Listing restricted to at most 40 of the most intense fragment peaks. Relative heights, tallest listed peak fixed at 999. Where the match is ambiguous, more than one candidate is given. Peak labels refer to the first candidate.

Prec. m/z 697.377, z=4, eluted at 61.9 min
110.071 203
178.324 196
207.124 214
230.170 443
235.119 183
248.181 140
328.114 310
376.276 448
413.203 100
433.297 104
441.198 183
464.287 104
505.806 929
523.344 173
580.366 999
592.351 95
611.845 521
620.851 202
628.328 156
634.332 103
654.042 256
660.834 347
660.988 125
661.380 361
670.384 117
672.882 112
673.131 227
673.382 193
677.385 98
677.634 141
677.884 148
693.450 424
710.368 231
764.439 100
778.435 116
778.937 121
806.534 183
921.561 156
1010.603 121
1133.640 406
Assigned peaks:
376.276  y1+
523.344  y2+
580.366  y3+
693.450  y4+
806.534  y5+
921.561  y6+
1133.640  y8+
464.287  b5++
660.834  b8++
710.368  b9++
660.988  b14+++
1010.603  b6-H3PO4+
505.806  b6-H3PO4++
611.845  b8-H3PO4++
661.380  b9-H3PO4++
778.435  b11-H3PO4++
672.882  precursor-H3PO4++++
207.124  int(PH-CO)
235.119  int(PH)
328.114  int(PDD)
441.198  int(PDDL)
110.071  H immonium
230.170  tag ion
673.131  precursor-H3PO4++++ M+1
673.382  precursor-H3PO4++++ M+2
778.937  b11-H3PO4++ M+1
Top candidate: (tmt)-DK(tmt)GPAT(ph)PDVPHPDDLIGFK(tmt) [secure, 99%]
Explained intensity: 80% | Backbone bonds with an ion: 10 of 18 | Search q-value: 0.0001 | Neutral mass: 2785.479 Da

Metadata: The sample was obtained from Mus musculus. Sample conditions: strain: C57BL/6J; material: quadriceps muscle; extract: TiO2 phosphopeptide enrichment (acetyl-lysine flow-through); sex: male; mixed groups: young, aged, aged + Corylin, pooled reference. The proteins underwent trypsin digestion. What were the spectra measured on? Orbitrap Fusion Lumos.